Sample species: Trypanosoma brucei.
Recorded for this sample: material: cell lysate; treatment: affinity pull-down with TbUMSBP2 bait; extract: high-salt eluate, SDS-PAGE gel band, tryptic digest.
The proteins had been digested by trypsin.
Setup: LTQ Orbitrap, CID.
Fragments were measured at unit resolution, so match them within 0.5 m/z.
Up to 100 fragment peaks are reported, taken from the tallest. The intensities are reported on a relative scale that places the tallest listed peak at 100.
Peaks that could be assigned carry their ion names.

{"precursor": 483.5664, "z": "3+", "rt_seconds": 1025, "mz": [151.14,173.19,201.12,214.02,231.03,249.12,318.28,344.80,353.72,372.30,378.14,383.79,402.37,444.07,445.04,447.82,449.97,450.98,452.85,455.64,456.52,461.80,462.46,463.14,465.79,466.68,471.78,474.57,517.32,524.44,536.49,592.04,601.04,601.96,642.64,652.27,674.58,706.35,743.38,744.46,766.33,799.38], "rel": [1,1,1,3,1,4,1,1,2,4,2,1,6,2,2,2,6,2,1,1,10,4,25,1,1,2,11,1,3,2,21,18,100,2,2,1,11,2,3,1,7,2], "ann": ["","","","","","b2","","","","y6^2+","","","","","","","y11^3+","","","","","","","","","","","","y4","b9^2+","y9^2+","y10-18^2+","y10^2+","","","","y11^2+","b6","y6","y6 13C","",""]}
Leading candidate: TM(ox)ETRAPEDLNR (confidence 99%)
Elemental formula: C57H97N19O23S
Calculated monoisotopic mass: 1447.6725 Da
Precursor error: +3.3 ppm
Cleavages seen: 6 of 11
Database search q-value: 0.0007
Precursor neutral mass: 1447.677 Da